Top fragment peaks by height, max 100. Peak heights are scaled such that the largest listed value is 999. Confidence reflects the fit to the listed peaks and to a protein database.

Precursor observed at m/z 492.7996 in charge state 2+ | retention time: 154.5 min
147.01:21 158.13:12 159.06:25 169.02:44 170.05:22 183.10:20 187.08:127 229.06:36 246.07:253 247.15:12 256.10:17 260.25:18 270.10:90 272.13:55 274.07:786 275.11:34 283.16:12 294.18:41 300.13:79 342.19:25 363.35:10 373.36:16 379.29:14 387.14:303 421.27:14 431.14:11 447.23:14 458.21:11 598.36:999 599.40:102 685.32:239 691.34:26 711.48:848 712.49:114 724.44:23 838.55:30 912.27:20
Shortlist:
  SWLPQLLK | confident, 98%
Molecular formula: C48H77N11O11
Theoretical neutral mass: 983.5804 Da
Share of listed intensity explained: 79%
Peaks accounted for: [(147.01, "y1+"), (598.36, "y5+"), (300.13, "y5++"), (711.48, "y6+"), (274.07, "b2+"), (387.14, "b3+"), (838.55, "b7+"), (256.10, "b2-H2O+"), (246.07, "a2+"), (159.06, "W immonium"), (599.40, "y5+ isotope"), (712.49, "y6+ isotope")]

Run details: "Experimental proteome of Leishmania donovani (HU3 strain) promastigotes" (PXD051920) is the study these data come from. Organism: Leishmania donovani. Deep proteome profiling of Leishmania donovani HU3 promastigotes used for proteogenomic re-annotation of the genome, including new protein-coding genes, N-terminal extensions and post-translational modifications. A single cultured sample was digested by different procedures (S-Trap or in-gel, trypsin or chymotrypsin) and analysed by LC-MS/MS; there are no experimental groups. Mid-log promastigotes lysed in SDS/urea buffer; S-Trap trypsin digestion or short-run SDS-PAGE in-gel digestion with trypsin or chymotrypsin; C18 desalting; nanoLC (180 min gradient, C18) on LTQ-Orbitrap Velos Pro, top-20 DDA with dynamic exclusion. The sample: strain: HU3; material: promastigote cells; time: mid-logarithmic growth phase; medium: RPMI with 10% fetal bovine serum and hemin. Digestion of the proteins employed trypsin. Mass spectrometer used: LTQ Orbitrap Velos. Low-resolution MS/MS; allow 0.5 m/z on fragment masses.